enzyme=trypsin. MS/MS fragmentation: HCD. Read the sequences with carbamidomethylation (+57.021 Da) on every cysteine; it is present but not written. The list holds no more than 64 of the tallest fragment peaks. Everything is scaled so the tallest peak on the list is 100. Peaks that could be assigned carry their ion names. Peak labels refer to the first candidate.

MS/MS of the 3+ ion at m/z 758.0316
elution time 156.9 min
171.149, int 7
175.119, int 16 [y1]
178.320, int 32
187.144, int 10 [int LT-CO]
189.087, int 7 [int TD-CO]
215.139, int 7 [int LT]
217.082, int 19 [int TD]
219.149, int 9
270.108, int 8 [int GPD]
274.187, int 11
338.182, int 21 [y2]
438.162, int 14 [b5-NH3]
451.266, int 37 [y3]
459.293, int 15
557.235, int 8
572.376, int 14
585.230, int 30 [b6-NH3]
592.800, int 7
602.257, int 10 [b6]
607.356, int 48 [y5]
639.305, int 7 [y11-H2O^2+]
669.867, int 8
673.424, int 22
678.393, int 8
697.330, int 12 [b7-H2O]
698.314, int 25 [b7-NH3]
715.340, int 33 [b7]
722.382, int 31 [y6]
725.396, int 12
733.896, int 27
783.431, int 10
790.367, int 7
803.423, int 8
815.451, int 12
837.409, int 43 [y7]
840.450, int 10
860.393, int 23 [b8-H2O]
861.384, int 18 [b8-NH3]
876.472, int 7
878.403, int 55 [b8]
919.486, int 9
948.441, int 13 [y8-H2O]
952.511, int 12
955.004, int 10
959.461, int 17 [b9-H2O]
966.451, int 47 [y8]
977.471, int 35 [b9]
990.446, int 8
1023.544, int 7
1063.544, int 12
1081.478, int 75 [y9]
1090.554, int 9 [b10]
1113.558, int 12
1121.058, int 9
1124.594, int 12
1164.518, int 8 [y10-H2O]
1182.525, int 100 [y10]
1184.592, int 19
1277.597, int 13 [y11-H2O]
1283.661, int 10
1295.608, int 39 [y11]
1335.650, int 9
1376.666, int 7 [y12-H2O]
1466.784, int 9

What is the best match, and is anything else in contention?
QGPDGFLYVLTDEDDGVLYR
Conf.: very high, 99%
Also possible: n/a

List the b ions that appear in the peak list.
b6, b7, b8, b9 and b10.

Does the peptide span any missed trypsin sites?
The peptide contains none.

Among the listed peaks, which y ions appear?
y1, y2, y3, y5, y6, y7, y8, y9, y10 and y11.